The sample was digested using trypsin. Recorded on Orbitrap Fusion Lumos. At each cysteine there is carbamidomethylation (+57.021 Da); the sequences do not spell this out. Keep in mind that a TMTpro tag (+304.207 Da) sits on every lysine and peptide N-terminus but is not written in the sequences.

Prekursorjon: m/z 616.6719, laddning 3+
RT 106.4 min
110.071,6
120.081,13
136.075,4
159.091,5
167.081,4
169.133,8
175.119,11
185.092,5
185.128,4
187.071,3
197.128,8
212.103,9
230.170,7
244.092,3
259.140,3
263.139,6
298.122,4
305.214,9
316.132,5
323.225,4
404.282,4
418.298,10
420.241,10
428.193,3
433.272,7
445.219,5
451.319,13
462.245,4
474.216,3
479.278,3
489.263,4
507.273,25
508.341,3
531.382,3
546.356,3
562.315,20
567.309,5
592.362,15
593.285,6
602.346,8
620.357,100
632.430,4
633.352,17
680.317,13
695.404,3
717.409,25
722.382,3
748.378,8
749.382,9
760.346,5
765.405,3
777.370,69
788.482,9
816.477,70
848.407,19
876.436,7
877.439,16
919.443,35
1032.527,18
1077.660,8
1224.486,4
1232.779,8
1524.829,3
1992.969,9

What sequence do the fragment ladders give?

Precursor at m/z 616.6719 and 3+, hence neutral mass 1846.994 Da.

y ladder, read from the C-terminal end, beginning with water plus a proton (19.018):
y1 175.119: +156.101 = R
y3 462.245: +287.126 = a gap, perhaps M + R, or T + W
y4 593.285: +131.040 = M
y5 680.317: +87.032 = S
y6 777.370: +97.053 = P
y7 848.407: +71.037 = A
y8 919.443: +71.036 = A
y9 1032.527: +113.084 = L/I
Gap from the last y ion to MH+: 815.47 = a gap that this step does not resolve

The b series is read from the N-terminus and starts from a proton (1.007):
b1 420.241: +419.234 = D with the terminal +304.21
b2 507.273: +87.032 = S
b3 620.357: +113.084 = L/I
b4 717.409: +97.052 = P
b5 816.477: +99.068 = V

Reading, N- to C-terminus: DSLPVLAAPSM[287.126 Da]R (unresolved stretches are given as masses). L is written for L/I.

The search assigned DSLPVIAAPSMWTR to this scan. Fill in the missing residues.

Gap 287.126 -> WT (287.127)
Total: 1846.994 Da calculated, 1846.994 Da from the precursor.

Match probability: 0.99
Peak labels: [(159.091, "imm W"), (167.081, "int(PS-18)"), (169.133, "int(PV-28)"), (175.119, "y1"), (185.092, "int(PS)"), (185.128, "int(IA)"), (197.128, "int(PV)"), (259.140, "y2-17"), (298.122, "int(PSM-18)"), (305.214, "whole tag"), (316.132, "int(PSM)"), (420.241, "b1"), (445.219, "y3-17"), (462.245, "y3"), (479.278, "a2"), (489.263, "b2-18"), (507.273, "b2"), (592.362, "a3"), (593.285, "y4"), (602.346, "b3-18"), (620.357, "b3"), (680.317, "y5"), (717.409, "b4"), (760.346, "y6-17"), (777.370, "y6"), (788.482, "a5"), (816.477, "b5"), (848.407, "y7"), (919.443, "y8"), (1032.527, "y9")]